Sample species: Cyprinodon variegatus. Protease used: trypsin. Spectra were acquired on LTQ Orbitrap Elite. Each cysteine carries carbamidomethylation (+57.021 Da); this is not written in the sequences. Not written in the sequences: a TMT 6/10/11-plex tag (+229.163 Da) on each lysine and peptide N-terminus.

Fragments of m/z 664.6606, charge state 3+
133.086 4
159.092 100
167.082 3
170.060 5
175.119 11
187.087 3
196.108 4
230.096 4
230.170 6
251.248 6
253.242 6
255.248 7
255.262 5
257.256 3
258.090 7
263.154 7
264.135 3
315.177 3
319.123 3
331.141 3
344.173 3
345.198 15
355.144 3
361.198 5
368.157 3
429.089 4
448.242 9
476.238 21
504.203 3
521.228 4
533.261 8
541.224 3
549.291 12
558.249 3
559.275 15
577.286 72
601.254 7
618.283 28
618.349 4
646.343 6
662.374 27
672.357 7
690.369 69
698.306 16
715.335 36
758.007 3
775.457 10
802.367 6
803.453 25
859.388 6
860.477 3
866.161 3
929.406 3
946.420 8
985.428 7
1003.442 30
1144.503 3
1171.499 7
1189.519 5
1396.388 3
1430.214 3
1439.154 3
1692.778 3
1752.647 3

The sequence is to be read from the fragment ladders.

From precursor m/z 664.6606 and charge 3+, the neutral mass comes to 1990.960 Da.

Beginning at water plus a proton (19.018), read the y ions from the C-terminus:
y1 175.119: +156.101 = R
y2 361.198: +186.079 = W
y3 521.228: +160.030 = C(+57.02)
y4 618.283: +97.055 = P
y5 715.335: +97.052 = P
y6 802.367: +87.032 = S
y7 859.388: +57.021 = G
y8 946.420: +87.032 = S
y9 1003.442: +57.022 = G
y10 1189.519: +186.077 = W
Between the last y ion and the whole peptide (MH+): 802.45 = a gap that this step does not resolve

b series (read from the N-terminus; start 1.007, a proton):
b1 345.198: +344.191 = D with the terminal +229.16
b2 476.238: +131.040 = M
b3 577.286: +101.048 = T
b4 690.369: +113.083 = L/I
b5 803.453: +113.084 = L/I

The assignment is DMTLLWGSGSPPCWR, and calculation gives its mass as 1990.960 Da. The ladders do not distinguish L from I.

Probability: 99%
Peaks accounted for: {"159.09": "immonium W", "175.12": "y1", "230.10": "internal-PC-CO", "230.17": "intact tag", "258.09": "internal-PC", "331.14": "internal-WGS", "344.17": "y2-NH3", "345.20": "b1", "355.14": "internal-PPC", "361.20": "y2", "448.24": "a2", "476.24": "b2", "504.20": "y3-NH3", "521.23": "y3", "541.22": "internal-PPCW", "549.29": "a3", "559.28": "b3-H2O", "577.29": "b3", "601.25": "y4-NH3", "618.28": "y4", "662.37": "a4", "672.36": "b4-H2O", "690.37": "b4", "698.31": "y5-NH3", "715.34": "y5", "775.46": "a5", "802.37": "y6", "803.45": "b5", "859.39": "y7", "946.42": "y8", "985.43": "y9-H2O", "1003.44": "y9", "1189.52": "y10"}